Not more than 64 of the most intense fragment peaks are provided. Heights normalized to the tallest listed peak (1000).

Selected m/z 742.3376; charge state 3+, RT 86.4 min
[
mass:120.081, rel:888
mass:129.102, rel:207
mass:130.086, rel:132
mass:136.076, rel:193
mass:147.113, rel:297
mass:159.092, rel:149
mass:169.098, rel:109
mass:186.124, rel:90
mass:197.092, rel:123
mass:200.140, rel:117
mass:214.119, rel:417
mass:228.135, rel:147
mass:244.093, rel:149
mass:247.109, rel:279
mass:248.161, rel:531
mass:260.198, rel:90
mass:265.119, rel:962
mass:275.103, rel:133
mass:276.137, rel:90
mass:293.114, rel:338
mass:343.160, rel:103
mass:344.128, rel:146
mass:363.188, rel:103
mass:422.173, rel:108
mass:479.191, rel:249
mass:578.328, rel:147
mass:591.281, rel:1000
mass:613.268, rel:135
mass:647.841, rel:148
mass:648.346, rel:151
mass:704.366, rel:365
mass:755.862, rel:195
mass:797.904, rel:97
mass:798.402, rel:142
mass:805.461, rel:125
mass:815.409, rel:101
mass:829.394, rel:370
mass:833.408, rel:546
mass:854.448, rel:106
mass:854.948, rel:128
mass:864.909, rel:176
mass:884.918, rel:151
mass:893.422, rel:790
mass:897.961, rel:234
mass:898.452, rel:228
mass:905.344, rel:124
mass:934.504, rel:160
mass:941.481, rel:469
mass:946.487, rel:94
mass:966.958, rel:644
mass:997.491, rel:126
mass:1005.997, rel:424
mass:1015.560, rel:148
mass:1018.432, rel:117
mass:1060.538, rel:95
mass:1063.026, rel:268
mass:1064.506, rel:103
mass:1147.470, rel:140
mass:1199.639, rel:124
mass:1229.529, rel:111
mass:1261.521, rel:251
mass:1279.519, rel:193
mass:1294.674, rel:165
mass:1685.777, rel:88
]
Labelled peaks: {"147.113": "y1", "248.161": "y2", "363.188": "y3", "591.281": "y5", "704.366": "y6", "833.408": "y7", "946.487": "y8", "1060.538": "y9", "755.862": "y13++", "829.394": "y14++", "864.909": "y15++", "893.422": "y16++", "966.958": "y17++", "293.114": "b2", "1279.519": "b11", "129.102": "y1-H2O", "130.086": "y1-NH3", "815.409": "y7-H2O", "884.918": "y16-NH3++", "275.103": "b2-H2O", "422.173": "b3-H2O", "479.191": "b4-H2O", "1147.470": "b10-H2O", "1261.521": "b11-H2O", "265.119": "a2", "200.140": "internal NI-CO", "228.135": "internal NI", "276.137": "internal FGA", "344.128": "internal PMD", "120.081": "immonium F", "136.076": "immonium Y"}
Best match: EYFGAFGEIENIELPMDTK + a sodium ion in place of a proton (+21.982 Da) (site open) [high, 90%]
Protein's organism: Mus musculus

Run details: Sample source (organism): Mus musculus. Digest: trypsin. Fragment spectra were generated by HCD and measured on Orbitrap Exploris 480.